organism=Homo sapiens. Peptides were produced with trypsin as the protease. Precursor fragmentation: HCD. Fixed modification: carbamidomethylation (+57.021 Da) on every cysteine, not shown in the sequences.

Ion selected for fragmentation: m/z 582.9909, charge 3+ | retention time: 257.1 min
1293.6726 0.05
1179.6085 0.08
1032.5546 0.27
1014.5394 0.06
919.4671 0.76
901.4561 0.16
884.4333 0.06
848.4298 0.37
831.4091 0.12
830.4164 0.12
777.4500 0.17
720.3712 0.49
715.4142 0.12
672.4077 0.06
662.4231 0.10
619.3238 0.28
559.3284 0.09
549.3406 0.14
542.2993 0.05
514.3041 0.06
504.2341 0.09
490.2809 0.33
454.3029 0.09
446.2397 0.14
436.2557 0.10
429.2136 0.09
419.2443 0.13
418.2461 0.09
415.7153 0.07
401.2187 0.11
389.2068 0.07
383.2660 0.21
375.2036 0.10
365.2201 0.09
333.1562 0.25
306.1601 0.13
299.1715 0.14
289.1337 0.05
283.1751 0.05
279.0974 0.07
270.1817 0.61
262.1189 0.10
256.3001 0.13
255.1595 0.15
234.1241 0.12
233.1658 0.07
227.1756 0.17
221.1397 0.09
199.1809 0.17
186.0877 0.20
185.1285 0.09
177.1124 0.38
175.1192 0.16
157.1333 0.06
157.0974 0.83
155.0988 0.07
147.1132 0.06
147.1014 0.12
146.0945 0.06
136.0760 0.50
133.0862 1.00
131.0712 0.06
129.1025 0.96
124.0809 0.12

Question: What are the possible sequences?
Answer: (carb)-ILLANFLAQTEALMR (prob. 99%)

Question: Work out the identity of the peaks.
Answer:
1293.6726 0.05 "y11"
1179.6085 0.08 "?"
1032.5546 0.27 "y9"
1014.5394 0.06 "y9-H2O"
919.4671 0.76 "y8"
901.4561 0.16 "y8-H2O"
884.4333 0.06 "?"
848.4298 0.37 "y7"
831.4091 0.12 "y7-NH3"
830.4164 0.12 "y7-H2O"
777.4500 0.17 "?"
720.3712 0.49 "y6"
715.4142 0.12 "b6"
672.4077 0.06 "?"
662.4231 0.10 "?"
619.3238 0.28 "y5"
559.3284 0.09 "?"
549.3406 0.14 "?"
542.2993 0.05 "?"
514.3041 0.06 "?"
504.2341 0.09 "?"
490.2809 0.33 "y4"
454.3029 0.09 "b4"
446.2397 0.14 "internal-LANF"
436.2557 0.10 "?"
429.2136 0.09 "?"
419.2443 0.13 "y3"
418.2461 0.09 "?"
415.7153 0.07 "y7-H2O++"
401.2187 0.11 "?"
389.2068 0.07 "?"
383.2660 0.21 "b3"
375.2036 0.10 "internal-NFL"
365.2201 0.09 "?"
333.1562 0.25 "internal-ANF"
306.1601 0.13 "y2"
299.1715 0.14 "internal-LAN"
289.1337 0.05 "y2-NH3"
283.1751 0.05 "?"
279.0974 0.07 "?"
270.1817 0.61 "b2"
262.1189 0.10 "internal-NF"
256.3001 0.13 "?"
255.1595 0.15 "?"
234.1241 0.12 "internal-NF-CO"
233.1658 0.07 "?"
227.1756 0.17 "internal-LL"
221.1397 0.09 "?"
199.1809 0.17 "internal-LL-CO"
186.0877 0.20 "internal-AN"
185.1285 0.09 "internal-LA"
177.1124 0.38 "?"
175.1192 0.16 "y1"
157.1333 0.06 "internal-LA-CO"
157.0974 0.83 "b1"
155.0988 0.07 "?"
147.1132 0.06 "?"
147.1014 0.12 "?"
146.0945 0.06 "?"
136.0760 0.50 "?"
133.0862 1.00 "?"
131.0712 0.06 "?"
129.1025 0.96 "a1"
124.0809 0.12 "?"

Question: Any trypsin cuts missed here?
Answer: None were missed.

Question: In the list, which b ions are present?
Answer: b1, b2, b3, b4 and b6.